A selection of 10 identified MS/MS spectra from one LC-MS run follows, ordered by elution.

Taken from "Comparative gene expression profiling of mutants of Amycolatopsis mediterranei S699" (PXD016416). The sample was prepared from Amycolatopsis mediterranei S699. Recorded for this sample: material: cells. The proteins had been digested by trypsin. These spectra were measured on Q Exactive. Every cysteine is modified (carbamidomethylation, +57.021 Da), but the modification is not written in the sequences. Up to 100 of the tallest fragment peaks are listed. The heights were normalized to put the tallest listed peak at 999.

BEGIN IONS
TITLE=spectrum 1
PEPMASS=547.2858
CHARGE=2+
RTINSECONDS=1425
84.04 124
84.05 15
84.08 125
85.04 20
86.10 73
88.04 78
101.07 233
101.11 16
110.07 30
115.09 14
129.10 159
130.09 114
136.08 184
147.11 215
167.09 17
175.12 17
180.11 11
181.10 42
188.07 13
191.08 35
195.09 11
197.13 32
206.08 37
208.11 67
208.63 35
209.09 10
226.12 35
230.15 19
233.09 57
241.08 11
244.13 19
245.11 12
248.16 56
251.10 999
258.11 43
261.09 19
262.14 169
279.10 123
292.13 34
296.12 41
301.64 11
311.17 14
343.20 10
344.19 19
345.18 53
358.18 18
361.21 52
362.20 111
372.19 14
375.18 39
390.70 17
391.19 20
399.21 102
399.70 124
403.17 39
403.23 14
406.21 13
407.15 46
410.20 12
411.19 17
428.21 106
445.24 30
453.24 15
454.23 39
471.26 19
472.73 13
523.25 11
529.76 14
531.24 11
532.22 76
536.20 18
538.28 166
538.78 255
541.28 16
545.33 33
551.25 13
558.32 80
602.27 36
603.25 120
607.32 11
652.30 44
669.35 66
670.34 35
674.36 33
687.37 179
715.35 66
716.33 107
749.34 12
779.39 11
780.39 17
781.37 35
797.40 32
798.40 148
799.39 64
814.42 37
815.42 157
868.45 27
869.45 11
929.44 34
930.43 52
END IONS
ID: QPGHEALVDK
Estimated confidence: 0.99
Other contenders: -
Organism: Amycolatopsis mediterranei; Residues the ladder does not order: Q1-P2, A6-L7
Fragment ions: y1 (147.11) | y2 (262.14) | y3 (361.21) | y5 (545.33) | y6 (674.36) | y7++ (406.21) | y8 (868.45) | b2 (226.12) | y1-H2O (129.10) | y1-NH3 (130.09) | y2-H2O (244.13) | y2-NH3 (245.11) | y3-H2O (343.20) | b2-H2O (208.11) | b2-NH3 (209.09) | b4-NH3 (403.17) | b5-H2O (531.24) | b5-NH3 (532.22) | b6-H2O (602.27) | b6-NH3 (603.25) | b6-H2O++ (301.64) | b7-H2O (715.35) | b7-NH3 (716.33) | b7-H2O++ (358.18) | b8-H2O (814.42) | b9-H2O (929.44) | b9-NH3 (930.43) | a1 (101.07) | p-H2O++ (538.28) | p-NH3++ (538.78) | imm E-H2O (84.04) | imm K-NH3 (84.08) | imm L/I (86.10) | imm D (88.04) | imm K (101.11) | imm H (110.07)

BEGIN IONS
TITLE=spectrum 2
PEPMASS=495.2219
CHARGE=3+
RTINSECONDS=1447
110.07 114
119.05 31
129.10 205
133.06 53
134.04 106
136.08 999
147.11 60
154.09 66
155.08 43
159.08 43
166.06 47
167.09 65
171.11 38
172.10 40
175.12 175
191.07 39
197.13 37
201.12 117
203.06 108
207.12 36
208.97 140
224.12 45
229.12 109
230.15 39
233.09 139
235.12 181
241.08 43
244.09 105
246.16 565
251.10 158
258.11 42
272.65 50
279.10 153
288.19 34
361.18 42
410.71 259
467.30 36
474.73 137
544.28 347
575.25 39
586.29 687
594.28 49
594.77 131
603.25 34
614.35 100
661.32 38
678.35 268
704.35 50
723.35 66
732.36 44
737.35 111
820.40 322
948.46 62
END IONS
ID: YDQEGAPHPQDAR
Estimated confidence: 0.99
Other contenders: -
Organism: Amycolatopsis mediterranei; Residues the ladder does not order: Y1-D2, Q3-E4, G5-A6, P9-Q10
Fragment ions: y1 (175.12) | y2 (246.16) | y3 (361.18) | y5 (586.29) | y6 (723.35) | y7 (820.40) | y7++ (410.71) | y9 (948.46) | y9++ (474.73) | b2 (279.10) | y11-H2O++ (594.28) | y11-NH3++ (594.77) | a2 (251.10) | internal PH-CO (207.12) | internal PH (235.12) | internal DQ (244.09) | internal QE (258.11) | internal PHPQD (575.25) | imm H (110.07) | imm Y (136.08)

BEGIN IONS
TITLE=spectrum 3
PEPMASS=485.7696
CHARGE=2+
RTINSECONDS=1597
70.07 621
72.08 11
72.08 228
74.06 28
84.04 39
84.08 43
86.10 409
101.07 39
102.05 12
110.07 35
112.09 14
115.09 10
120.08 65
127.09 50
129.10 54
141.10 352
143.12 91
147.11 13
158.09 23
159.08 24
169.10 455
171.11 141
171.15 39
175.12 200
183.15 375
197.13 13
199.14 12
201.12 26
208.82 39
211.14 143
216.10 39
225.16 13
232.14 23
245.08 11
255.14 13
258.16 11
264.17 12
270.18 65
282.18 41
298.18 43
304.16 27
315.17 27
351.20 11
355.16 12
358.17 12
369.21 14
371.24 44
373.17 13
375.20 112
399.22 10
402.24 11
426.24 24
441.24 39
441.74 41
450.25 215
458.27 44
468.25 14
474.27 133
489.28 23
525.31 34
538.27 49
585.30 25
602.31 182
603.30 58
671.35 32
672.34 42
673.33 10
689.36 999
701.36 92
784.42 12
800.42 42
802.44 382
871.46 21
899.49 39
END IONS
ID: APISQVAER
Estimated confidence: 0.99
Other contenders: -
Organism: Amycolatopsis mediterranei; Residues the ladder does not order: none
Fragment ions: y1 (175.12) | y2 (304.16) | y3 (375.20) | y4 (474.27) | y6 (689.36) | y7 (802.44) | y8 (899.49) | y8++ (450.25) | b2 (169.10) | b3 (282.18) | b4 (369.21) | y1-NH3 (158.09) | y3-NH3 (358.17) | y5-NH3 (585.30) | y6-H2O (671.35) | y8-H2O++ (441.24) | b3-H2O (264.17) | b4-H2O (351.20) | a2 (141.10) | internal PI-CO (183.15) | internal IS (201.12) | internal PI (211.14) | internal SQ (216.10) | internal PIS (298.18) | internal SQV (315.17) | internal PISQ (426.24) | imm P (70.07) | imm V (72.08) | imm E-H2O (84.04) | imm L/I (86.10) | imm Q (101.07) | imm E (102.05) | imm R-NH3 (112.09) | y8-H2O++ iso1 (441.74)
Likely co-fragmented peptide: VAVVDSGAPR, 2+, precursor 485.77. Ions: b2 (171.11) | b3 (270.18) | y7 (701.36) | y8 (800.42) | y9 (871.46)

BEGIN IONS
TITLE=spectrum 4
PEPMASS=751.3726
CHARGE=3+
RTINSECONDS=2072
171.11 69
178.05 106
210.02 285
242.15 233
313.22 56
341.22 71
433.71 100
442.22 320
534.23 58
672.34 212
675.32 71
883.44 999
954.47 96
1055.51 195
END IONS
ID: GIAVNQDGASNGLTAPNGPSQQR
Estimated confidence: 0.90
Other contenders: -
Organism: Amycolatopsis mediterranei; Residues the ladder does not order: G1-I2, N5-L13, P16-N17, G18-R23
Fragment ions: y6 (672.34) | y8 (883.44) | y8++ (442.22) | y9 (954.47) | y10 (1055.51) | b2 (171.11) | b3 (242.15) | b4 (341.22) | y8-NH3++ (433.71) | a4 (313.22)

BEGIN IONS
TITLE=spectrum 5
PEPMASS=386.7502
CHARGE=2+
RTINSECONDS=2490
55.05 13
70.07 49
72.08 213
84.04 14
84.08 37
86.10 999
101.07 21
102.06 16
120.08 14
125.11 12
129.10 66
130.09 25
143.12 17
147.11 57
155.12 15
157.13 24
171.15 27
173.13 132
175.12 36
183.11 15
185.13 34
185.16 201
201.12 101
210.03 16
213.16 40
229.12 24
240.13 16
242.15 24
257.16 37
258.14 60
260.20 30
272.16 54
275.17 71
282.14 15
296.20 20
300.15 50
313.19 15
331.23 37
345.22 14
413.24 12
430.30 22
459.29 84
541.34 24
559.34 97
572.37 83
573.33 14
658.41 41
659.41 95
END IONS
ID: LSLAIQK
Estimated confidence: 0.98
Other contenders: -
Organism: Amycolatopsis mediterranei; Residues the ladder does not order: A4-I5
Fragment ions: y1 (147.11) | y2 (275.17) | y4 (459.29) | y5 (572.37) | y6 (659.41) | b2 (201.12) | y1-H2O (129.10) | y1-NH3 (130.09) | y2-H2O (257.16) | y2-NH3 (258.14) | b2-H2O (183.11) | b3-H2O (296.20) | a2 (173.13) | internal LA-CO (157.13) | internal LA (185.13) | internal IQ (242.15) | internal SLA (272.16) | internal AIQ (313.19) | imm Q-NH3 (84.04) | imm K-NH3 (84.08) | imm L/I (86.10) | imm Q (101.07)

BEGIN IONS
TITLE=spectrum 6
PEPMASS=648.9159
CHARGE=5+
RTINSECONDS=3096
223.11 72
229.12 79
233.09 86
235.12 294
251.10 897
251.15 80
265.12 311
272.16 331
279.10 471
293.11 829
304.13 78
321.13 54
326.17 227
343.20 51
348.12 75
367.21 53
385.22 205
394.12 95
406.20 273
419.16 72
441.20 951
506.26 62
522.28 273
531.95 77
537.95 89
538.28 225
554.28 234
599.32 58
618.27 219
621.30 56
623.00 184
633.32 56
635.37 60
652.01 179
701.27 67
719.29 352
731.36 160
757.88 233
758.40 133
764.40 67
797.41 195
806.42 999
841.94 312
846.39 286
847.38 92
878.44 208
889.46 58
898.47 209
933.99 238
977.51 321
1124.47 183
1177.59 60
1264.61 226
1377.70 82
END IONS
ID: YELPDLDYDYSALAPHISGEINELHHTK
Estimated confidence: 0.99
Other contenders: -
Organism: Amycolatopsis mediterranei; Residues the ladder does not order: Y1-E2, P4-D5, Y8-D9, G19-I21, H26-K28
Fragment ions: y3 (385.22) | y4 (522.28) | y5 (635.37) | y6 (764.40) | y7 (878.44) | y10 (1177.59) | y11 (1264.61) | y12 (1377.70) | y13++ (757.88) | y14++ (806.42) | y14+++ (537.95) | y15++ (841.94) | y16++ (898.47) | y16+++ (599.32) | y17++ (933.99) | y17+++ (623.00) | y18++ (977.51) | y18+++ (652.01) | b2 (293.11) | b3 (406.20) | b5 (618.27) | b6 (731.36) | b7 (846.39) | b9 (1124.47) | y3-H2O (367.21) | y14-H2O++ (797.41) | y16-H2O++ (889.46) | a2 (265.12) | internal YS-CO (223.11) | internal DL (229.12) | internal YS-H2O (233.09) | internal PH (235.12) | internal YS (251.10) | internal HI (251.15) | internal SAL (272.16) | internal DY (279.10) | internal LPD (326.17) | internal SALA (343.20) | internal DYD (394.12) | internal PDLD (441.20) | internal PHISGE (621.30) | internal PDLDYD (719.29)

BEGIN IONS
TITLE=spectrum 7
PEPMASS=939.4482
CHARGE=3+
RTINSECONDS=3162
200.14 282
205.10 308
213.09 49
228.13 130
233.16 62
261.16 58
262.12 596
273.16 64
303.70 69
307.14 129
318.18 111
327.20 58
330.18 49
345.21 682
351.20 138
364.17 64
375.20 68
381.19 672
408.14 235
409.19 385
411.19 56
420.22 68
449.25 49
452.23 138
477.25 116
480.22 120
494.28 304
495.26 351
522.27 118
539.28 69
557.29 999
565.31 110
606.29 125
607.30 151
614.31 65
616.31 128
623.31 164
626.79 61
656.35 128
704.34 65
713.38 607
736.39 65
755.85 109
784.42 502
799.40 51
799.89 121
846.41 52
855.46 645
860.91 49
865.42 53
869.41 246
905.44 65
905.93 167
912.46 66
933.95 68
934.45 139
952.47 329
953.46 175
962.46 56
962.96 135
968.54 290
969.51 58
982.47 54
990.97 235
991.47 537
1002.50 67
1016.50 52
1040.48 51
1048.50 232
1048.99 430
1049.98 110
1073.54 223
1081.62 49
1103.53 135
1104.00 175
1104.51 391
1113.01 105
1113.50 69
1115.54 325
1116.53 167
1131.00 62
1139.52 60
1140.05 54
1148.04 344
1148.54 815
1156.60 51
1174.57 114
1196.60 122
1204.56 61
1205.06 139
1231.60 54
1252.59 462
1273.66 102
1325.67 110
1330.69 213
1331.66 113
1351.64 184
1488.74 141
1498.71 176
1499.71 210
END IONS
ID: GFGFIAQDGGGPDVFVHYSEIQGSGFK
Estimated confidence: 0.99
Other contenders: -
Organism: Amycolatopsis mediterranei; Residues the ladder does not order: G1-F2, A6-Q7, S19-E20, G23-S24, G25-K27
Fragment ions: y3 (351.20) | y5 (495.26) | y6 (623.31) | y7 (736.39) | y9 (952.47) | y10 (1115.54) | y11 (1252.59) | y11++ (626.79) | y12 (1351.64) | y13 (1498.71) | y14++ (799.40) | y16++ (905.44) | y17++ (933.95) | y18++ (962.46) | y19++ (990.97) | y20++ (1048.50) | y22++ (1148.04) | y23++ (1204.56) | b2 (205.10) | b3 (262.12) | b4 (409.19) | b5 (522.27) | b12 (1104.51) | y4-H2O (420.22) | y5-H2O (477.25) | y6-NH3 (606.29) | y9-H2O (934.45) | y18-H2O++ (953.46) | y19-NH3++ (982.47) | y21-H2O++ (1103.53) | y21-NH3++ (1104.00) | y22-NH3++ (1139.52) | b7-NH3 (704.34) | a4 (381.19) | a5 (494.28) | internal GFI (318.18) | y19++ iso1 (991.47) | y22++ iso1 (1148.54) | y23++ iso1 (1205.06) | y13 iso1 (1499.71)

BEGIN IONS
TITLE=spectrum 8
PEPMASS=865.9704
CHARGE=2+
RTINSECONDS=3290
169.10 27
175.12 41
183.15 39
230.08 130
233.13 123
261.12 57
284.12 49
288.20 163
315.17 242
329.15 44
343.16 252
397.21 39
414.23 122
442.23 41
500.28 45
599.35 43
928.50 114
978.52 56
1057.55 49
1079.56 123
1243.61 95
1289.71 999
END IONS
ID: GGDLVPLTATEFELLR
Estimated confidence: 0.90
Other contenders: -
Organism: Amycolatopsis mediterranei; Residues the ladder does not order: G1-D3, P6-L7, A9-L14
Fragment ions: y1 (175.12) | y2 (288.20) | y8 (978.52) | y9 (1079.56) | y11 (1289.71) | b3 (230.08) | b4 (343.16) | b5 (442.23) | a4 (315.17) | a5 (414.23)

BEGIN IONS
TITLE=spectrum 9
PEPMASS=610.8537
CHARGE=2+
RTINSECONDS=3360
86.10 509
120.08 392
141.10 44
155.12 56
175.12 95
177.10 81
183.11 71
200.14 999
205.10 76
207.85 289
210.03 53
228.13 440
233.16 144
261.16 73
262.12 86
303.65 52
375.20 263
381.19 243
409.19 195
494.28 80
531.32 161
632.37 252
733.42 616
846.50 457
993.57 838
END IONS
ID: NIFLTTGSVLR
Estimated confidence: 0.99
Other contenders: -
Organism: Amycolatopsis mediterranei; Residues the ladder does not order: N1-I2, G7-L10
Fragment ions: y1 (175.12) | y5 (531.32) | y6 (632.37) | y7 (733.42) | y8 (846.50) | y9 (993.57) | b2 (228.13) | b3 (375.20) | a2 (200.14) | internal IF-CO (233.16) | internal IF (261.16) | imm L/I (86.10) | imm F (120.08)

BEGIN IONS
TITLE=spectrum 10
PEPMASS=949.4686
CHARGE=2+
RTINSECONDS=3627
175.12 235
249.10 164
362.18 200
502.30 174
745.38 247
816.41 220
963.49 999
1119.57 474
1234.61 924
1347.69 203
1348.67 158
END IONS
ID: TSFTNLDGVFAAGDLVDR
Estimated confidence: 0.90
Other contenders: -
Organism: Amycolatopsis mediterranei; Residues the ladder does not order: T1-N5, G8-V9, A12-D14, L15-D17
Fragment ions: y1 (175.12) | y4 (502.30) | y7 (745.38) | y8 (816.41) | y9 (963.49) | y11 (1119.57) | y12 (1234.61) | y13 (1347.69)